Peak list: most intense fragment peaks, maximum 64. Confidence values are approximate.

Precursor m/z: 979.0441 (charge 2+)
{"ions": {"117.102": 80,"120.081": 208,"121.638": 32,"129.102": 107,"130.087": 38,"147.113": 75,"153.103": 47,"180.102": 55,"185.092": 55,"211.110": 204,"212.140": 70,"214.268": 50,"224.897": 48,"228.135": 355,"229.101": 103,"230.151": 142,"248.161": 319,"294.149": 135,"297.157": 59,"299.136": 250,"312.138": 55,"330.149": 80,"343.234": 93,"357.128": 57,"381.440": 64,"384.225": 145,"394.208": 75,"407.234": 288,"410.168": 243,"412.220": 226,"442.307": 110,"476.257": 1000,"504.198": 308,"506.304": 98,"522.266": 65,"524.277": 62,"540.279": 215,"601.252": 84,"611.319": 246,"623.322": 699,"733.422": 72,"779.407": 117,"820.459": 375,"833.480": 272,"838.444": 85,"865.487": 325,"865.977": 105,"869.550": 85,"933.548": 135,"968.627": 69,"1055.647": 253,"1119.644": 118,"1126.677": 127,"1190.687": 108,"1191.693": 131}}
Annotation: 147.113 y1; 294.149 y2; 407.234 y3; 506.304 y4; 733.422 y6; 820.459 y7; 933.548 y8; 1119.644 y10; 1190.687 y11; 865.487 y17^2; 228.135 b2; 412.220 b4; 838.444 b9; 129.102 y1-18; 130.087 y1-17; 230.151 y2-64; 343.234 y3-64; 869.550 y8-64; 1055.647 y10-64; 1126.677 y11-64; 833.480 y17-64^2; 211.110 b2-17; 394.208 b4-18; 384.225 a4; 299.136 PSGG internal; 540.279 PSGGLQ internal; 1191.693 y11 isotope
Suggested sequence: VQPSGGLQASVISNIVLM(ox)K 0.99
PTMs: oxidation on M18
Formula: C85H149N23O27S
Precursor mass error: +1.1 ppm
Explained intensity: 50%
Bonds covered: 11 of 18
Protein match: Pro-interleukin-16 (IL16, Q14005)
Protein positions: 203-221
Organism: Homo sapiens
Measured neutral mass: 1956.074 Da
Order not shown by the fragments: V1-Q2, P3-S4, G5-Q8, S10-V11, N14-I15

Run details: Taxon: Homo sapiens. Fragmentation type: HCD.